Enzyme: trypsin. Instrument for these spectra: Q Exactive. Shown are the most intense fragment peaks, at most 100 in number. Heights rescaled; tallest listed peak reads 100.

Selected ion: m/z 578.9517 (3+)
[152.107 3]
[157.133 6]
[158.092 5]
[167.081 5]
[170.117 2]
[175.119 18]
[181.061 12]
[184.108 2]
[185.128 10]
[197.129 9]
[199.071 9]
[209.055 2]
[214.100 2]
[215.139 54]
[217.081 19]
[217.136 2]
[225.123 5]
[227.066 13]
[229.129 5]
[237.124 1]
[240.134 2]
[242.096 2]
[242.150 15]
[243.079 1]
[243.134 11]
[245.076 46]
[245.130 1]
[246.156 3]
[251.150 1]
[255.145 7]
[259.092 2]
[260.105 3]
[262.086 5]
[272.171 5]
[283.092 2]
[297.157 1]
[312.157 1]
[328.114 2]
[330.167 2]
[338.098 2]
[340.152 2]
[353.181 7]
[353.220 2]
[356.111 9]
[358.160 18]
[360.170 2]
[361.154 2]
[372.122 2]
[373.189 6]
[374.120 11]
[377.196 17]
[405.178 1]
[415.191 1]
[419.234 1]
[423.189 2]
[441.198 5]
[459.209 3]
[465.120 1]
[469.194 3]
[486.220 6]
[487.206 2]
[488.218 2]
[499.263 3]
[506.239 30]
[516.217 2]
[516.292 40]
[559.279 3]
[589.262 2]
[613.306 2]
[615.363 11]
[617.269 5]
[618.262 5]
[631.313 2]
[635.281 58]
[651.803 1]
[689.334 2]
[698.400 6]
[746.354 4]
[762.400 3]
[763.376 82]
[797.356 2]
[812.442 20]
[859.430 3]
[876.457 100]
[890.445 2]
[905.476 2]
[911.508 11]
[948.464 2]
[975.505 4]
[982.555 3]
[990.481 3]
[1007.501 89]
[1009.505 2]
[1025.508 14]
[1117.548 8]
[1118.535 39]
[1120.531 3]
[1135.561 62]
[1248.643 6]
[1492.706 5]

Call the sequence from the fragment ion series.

Charge 3+ and m/z 578.9517 put the neutral mass of the precursor at 1733.833 Da.

y series from the C-terminal end, starting value H2O + H+ (19.018):
y1 175.119: +156.101 = R
y2 246.156: +71.037 = A
y3 377.196: +131.040 = M
y4 506.239: +129.043 = E
y5 635.281: +129.042 = E
y6 763.376: +128.095 = K
y7 876.457: +113.081 = L/I
y8 1007.501: +131.044 = M
y9 1135.561: +128.060 = Q
y10 1248.643: +113.082 = L/I
y12 1492.706: +244.063 = a gap (could be D + E, in either order)
How far from the last y ion to MH+? 242.13 = a gap (could be E + L/I, or K + N, in either order)

The b series is read from the N-terminus and starts from a proton (1.007):
b2 243.134: +242.127 = a gap (could be E + L/I, or K + N, in either order)
b3 358.160: +115.026 = D
b4 487.206: +129.046 = E

So far the sequence reads [242.127 Da]DELQMLKEEMAR, with masses in place of the unread parts. I and L are not distinguished.

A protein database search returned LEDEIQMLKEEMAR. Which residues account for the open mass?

Gap 242.127 -> LE (242.127)
The whole peptide comes to 1733.833 Da, against 1733.833 measured.

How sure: 0.99
What each peak is: y7 at 876.457, y8 at 1007.501, y6 at 763.376, y9 at 1135.561, y5 at 635.281, a2 at 215.139, int ED at 245.076, y9-NH3 at 1118.535, y4 at 506.239, int ED-CO at 217.081, y1 at 175.119, b3 at 358.160, y3 at 377.196, int IQ at 242.150, int ED-H2O at 227.066, b2 at 243.134, int EDE at 374.120, int EDE-H2O at 356.111, y9-H2O at 1117.548, int DEIQ at 486.220, y10 at 1248.643, y6-H2O^2 at 373.189, y12 at 1492.706, y1-NH3 at 158.092, y5-H2O at 617.269, b2-H2O at 225.123, y2-NH3 at 229.129, y6-NH3 at 746.354, y8-NH3 at 990.481, y7-NH3 at 859.430, b4-H2O at 469.194, a4 at 459.209, y2 at 246.156, int QM at 260.105, y9-H2O^2 at 559.279, b4 at 487.206, int EE at 259.092, int ML-CO at 217.136, a3 at 330.167, y3-NH3 at 360.170, b3-H2O at 340.152, int ML at 245.130